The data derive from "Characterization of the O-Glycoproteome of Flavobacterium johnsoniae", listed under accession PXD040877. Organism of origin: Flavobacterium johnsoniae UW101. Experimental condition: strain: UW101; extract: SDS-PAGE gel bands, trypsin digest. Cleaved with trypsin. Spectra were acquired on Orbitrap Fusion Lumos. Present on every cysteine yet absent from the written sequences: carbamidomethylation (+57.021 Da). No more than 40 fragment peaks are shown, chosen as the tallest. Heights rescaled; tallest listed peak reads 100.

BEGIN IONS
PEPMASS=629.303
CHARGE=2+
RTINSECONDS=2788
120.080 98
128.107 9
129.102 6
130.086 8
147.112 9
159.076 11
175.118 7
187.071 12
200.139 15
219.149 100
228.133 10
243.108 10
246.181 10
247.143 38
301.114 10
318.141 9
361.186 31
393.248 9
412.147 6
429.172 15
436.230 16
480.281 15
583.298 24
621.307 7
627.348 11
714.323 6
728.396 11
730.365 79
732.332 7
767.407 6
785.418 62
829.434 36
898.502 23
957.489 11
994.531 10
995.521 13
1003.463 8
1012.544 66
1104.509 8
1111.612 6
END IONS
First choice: DANQVFFGFGR
Confidence in the match: near certain, 99%
Alternatives: nothing close
Chemical formula: C58H80N16O16; Monoisotopic mass: 1256.5938 Da; Matched intensity: 38%; Cleavages seen: 7 of 10; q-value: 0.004; Protein match: SusC-like TonB-dependent receptor (Fjoh_0736, A5FLZ8); Position in protein: 922-932; Organism: Flavobacterium johnsoniae; Observed mass: 1256.591 Da; Peptide ends: one end was not made by the enzyme
Peaks accounted for: {"175.118": "y1", "436.230": "y4", "583.298": "y5", "730.365": "y6", "829.434": "y7", "957.489": "y8", "187.071": "b2", "301.114": "b3", "429.172": "b4", "412.147": "b4-NH3", "159.076": "a2", "120.080": "F immonium"}